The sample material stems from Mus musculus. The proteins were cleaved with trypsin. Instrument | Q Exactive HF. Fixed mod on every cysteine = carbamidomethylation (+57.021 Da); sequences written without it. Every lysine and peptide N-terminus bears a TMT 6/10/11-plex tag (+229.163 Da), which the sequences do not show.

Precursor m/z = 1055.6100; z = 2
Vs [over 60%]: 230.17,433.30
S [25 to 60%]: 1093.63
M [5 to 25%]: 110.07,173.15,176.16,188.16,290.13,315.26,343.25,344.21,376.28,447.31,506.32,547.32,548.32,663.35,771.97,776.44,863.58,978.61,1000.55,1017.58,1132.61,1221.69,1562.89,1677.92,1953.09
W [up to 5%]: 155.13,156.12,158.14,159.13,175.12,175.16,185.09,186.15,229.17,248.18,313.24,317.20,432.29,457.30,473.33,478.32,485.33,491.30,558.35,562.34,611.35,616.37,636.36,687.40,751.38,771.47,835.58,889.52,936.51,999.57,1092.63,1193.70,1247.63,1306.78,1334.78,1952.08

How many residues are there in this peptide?
Residue count: 12.

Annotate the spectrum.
{"376.28": "y1 +K", "433.30": "y2 +G", "548.32": "y3 +D", "663.35": "y4 +D", "776.44": "y5 +L", "889.52": "y6 +L", "1017.58": "y7 +Q", "1132.61": "y8 +D", "1247.63": "y9 +D", "343.25": "b1 +L", "506.32": "b2 +Y", "863.58": "b3 +K", "978.61": "b4 +D", "1093.63": "b5 +D", "1221.69": "b6 +Q", "611.35": "b6++", "1334.78": "b7 +L", "1562.89": "b9 +LD", "1677.92": "b10 +D", "999.57": "y7-H2O", "1000.55": "y7-NH3", "315.26": "a1", "478.32": "a2", "835.58": "a3", "1193.70": "a6", "1306.78": "a7", "636.36": "internal YKD", "751.38": "internal YKDD", "230.17": "cleaved tag"}

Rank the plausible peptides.
LYKDDQLLDDGK
ID confidence: secure, 99%

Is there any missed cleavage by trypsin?
Total missed: 1 (after K3).

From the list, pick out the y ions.
y1, y2, y3, y4, y5, y6, y7, y8 and y9.